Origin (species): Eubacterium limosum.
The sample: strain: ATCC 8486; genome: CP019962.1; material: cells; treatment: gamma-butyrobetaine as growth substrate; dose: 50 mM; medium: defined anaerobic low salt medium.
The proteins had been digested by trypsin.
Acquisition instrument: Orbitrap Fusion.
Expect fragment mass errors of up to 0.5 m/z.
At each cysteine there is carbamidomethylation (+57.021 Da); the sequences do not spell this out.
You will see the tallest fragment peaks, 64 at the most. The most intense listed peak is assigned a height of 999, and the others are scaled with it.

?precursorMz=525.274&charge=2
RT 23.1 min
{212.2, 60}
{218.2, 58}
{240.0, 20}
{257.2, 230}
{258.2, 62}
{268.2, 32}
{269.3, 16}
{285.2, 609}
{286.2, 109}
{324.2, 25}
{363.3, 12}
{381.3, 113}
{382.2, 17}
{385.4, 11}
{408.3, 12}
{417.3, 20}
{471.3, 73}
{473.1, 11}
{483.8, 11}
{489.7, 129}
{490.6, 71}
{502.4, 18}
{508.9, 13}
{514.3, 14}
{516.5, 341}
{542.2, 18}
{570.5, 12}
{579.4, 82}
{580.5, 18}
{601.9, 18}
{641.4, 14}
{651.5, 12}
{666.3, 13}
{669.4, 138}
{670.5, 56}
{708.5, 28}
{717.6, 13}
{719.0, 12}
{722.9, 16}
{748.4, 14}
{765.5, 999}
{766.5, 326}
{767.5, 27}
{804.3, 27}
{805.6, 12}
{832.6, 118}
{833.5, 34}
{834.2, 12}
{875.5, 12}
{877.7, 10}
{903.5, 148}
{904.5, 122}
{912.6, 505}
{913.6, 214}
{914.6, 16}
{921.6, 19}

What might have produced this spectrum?
HFGEVVYAK
Reliability: very high, 99%

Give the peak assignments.
765.5: y7 | 285.2: b2 | 912.6: y8 | 516.5: precursor-H2O^2 | 766.5: y7+i | 257.2: a2 | 913.6: y8+i | 903.5: b8 | 669.4: b6 | 832.6: b7 | 381.3: y3 | 579.4: y5 | 471.3: b4 | 218.2: y2 | 670.5: b6+i | 833.5: b7+i | 268.2: b2-NH3 | 708.5: y6 | 324.2: b3-H2O | 580.5: y5+i | 382.2: y3+i

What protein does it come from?
CO-methylating acetyl-CoA synthase (acsB, A0AAC9W319), residues 428 to 436 (not unique: other genes encoding it, 1).

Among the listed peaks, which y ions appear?
y2, y3, y5, y6, y7 and y8.

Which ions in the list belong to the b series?
b2, b4, b6, b7 and b8.